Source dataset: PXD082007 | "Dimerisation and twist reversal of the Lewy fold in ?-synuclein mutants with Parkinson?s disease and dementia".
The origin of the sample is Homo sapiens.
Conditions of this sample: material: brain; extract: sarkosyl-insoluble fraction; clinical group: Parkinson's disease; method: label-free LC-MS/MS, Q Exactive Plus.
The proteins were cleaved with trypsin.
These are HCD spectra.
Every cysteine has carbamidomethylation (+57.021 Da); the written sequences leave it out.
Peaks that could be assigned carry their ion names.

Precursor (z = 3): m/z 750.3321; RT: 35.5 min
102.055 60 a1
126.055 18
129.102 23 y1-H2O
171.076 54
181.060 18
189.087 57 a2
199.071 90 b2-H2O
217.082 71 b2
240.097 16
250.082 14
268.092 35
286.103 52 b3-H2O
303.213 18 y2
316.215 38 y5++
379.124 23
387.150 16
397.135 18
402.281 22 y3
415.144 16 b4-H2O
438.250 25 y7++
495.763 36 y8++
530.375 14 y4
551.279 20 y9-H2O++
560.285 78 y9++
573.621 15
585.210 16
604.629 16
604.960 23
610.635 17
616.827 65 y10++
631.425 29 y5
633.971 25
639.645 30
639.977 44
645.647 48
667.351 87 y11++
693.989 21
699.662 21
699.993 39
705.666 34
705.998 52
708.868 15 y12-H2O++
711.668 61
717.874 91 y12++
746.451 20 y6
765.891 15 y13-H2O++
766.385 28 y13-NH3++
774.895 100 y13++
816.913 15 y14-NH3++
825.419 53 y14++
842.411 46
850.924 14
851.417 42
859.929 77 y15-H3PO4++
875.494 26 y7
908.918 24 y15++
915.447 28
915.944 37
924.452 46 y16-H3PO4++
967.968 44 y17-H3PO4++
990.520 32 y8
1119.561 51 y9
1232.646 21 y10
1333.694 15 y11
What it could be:
1. ESSES[+79.9663]TNTTIEDEDTKVRK, 0.95
Elemental formula: C86H146N25O43P | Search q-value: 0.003 | From protein: Calcium/calmodulin-dependent protein kinase type II subunit alpha (CAMK2A, Q9UQM7) | Protein positions: 329-347 | Neutral mass: 2247.974 Da